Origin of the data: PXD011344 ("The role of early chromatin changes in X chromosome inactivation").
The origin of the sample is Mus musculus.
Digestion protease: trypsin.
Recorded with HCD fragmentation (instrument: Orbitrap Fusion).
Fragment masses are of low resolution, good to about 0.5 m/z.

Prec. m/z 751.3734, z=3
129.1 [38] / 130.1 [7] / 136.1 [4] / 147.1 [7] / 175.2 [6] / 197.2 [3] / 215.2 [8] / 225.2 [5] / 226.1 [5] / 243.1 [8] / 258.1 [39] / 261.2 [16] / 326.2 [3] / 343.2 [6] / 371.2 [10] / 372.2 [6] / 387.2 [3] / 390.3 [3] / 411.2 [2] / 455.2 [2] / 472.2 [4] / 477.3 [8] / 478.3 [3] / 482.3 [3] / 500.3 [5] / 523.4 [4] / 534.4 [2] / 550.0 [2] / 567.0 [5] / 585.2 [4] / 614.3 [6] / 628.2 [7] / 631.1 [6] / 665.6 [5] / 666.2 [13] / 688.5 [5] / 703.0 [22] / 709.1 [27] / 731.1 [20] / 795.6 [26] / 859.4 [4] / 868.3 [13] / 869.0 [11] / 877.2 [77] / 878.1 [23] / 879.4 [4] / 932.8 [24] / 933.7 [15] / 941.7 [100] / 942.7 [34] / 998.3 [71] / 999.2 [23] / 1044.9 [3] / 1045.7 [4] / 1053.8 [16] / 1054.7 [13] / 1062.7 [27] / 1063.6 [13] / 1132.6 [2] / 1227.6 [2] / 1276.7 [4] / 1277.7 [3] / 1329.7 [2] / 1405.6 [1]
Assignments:
- b2, 129.1
- immonium Y, 136.1
- y1, 147.1
- y2-H2O, 243.1
- b3, 258.1
- y2, 261.2
- a4, 343.2
- b4, 371.2
- y3, 390.3
- y4, 477.3
- y4 iso1, 478.3
- b5-H2O, 482.3
- b5, 500.3
- y9++, 567.0
- y10++, 631.1
- b12++ or b18+++, 703.0
- y17+++, 709.1
- y12++, 731.1
- y13++, 795.6
- y14-H2O++, 868.3
- y14++, 877.2
- b8, 879.4
- y15++, 941.7
- y16++, 998.3
- b18++ or y17-H2O++, 1053.8
- y17++, 1062.7
- y9, 1132.6
- b11, 1276.7
- b11 iso1, 1277.7
Candidates, best first:
1) GAELEYESLKRQELESENK, 99%
Modifications: none; Chemical formula: C95H154N26O37; Monoisotopic mass: 2251.0968 Da; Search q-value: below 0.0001; From protein: Unconventional myosin-Va (Myo5a, Q99104); Location: 1198-1216; Measured neutral mass: 2251.098 Da; Stretches of unproven order: G1-A2, Q12-E15